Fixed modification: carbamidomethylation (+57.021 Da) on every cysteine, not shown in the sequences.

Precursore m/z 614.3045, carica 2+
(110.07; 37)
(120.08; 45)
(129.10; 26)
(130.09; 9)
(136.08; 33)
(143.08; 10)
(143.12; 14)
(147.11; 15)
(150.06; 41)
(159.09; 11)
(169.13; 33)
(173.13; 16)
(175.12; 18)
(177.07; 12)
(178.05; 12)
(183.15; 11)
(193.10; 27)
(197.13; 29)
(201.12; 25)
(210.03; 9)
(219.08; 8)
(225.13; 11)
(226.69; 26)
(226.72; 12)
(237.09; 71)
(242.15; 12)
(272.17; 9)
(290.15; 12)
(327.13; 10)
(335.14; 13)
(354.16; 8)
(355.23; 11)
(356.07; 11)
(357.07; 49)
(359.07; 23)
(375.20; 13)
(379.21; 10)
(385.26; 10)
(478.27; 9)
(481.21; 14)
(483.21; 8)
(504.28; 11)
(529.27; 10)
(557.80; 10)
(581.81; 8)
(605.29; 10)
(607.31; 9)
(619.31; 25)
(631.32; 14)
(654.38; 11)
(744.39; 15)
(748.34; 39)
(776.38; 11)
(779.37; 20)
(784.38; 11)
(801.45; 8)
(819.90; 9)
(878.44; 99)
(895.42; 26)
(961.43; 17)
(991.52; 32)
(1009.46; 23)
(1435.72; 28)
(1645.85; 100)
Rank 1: LQHVEDGVLSM 99%
Chemical formula: C52H86N14O18S; Error: -1.7 ppm; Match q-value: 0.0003; Protein match: Cytoskeleton-associated protein 4 (CKAP4, Q07065); Taxon: Homo sapiens; Measured neutral mass: 1226.594 Da; Termini: one end was not made by the enzyme
Fragment annotation: imm H = 110.07 | y1+ = 150.06 | y2-H2O+ = 219.08 | b2-NH3+ = 225.13 | y2+ = 237.09 | b2+ = 242.15 | b3+ = 379.21 | b4+ = 478.27 | p-H2O++ = 605.29 | b5+ = 607.31 | b7+ = 779.37 | b8+ = 878.44 | b9+ = 991.52

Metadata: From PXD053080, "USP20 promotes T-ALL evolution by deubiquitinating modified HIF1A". Sample from Homo sapiens. The peptides come from proteins digested with trypsin. Acquired on Orbitrap Exploris 480. The peak lists were processed by MaxQuant, which moves fragments of known charge to their 1+ m/z.